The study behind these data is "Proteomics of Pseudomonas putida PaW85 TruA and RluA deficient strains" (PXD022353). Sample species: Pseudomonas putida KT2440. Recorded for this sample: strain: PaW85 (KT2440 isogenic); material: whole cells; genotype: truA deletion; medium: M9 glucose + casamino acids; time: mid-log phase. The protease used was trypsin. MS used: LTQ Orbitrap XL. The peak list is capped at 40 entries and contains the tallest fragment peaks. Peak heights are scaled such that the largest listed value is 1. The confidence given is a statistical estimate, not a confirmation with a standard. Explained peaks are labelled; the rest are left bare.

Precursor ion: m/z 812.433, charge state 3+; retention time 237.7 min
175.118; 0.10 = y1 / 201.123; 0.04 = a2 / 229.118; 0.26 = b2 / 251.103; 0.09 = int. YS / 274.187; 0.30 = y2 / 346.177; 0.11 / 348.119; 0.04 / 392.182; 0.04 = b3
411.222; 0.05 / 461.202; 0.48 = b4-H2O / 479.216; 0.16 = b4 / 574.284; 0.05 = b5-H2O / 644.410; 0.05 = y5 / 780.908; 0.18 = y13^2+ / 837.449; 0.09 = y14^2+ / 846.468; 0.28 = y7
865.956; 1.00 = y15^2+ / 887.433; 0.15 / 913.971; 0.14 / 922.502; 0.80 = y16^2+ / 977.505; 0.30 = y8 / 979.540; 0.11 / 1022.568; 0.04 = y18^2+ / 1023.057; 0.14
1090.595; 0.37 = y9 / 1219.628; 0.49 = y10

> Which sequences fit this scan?
  LDYSILGLNNLELMSDKLEVR (0.99)

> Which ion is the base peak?
m/z 865.956 is assigned as y15^2+, that is, the last 15 residues (GLNNLELMSDKLEVR), charge 2+.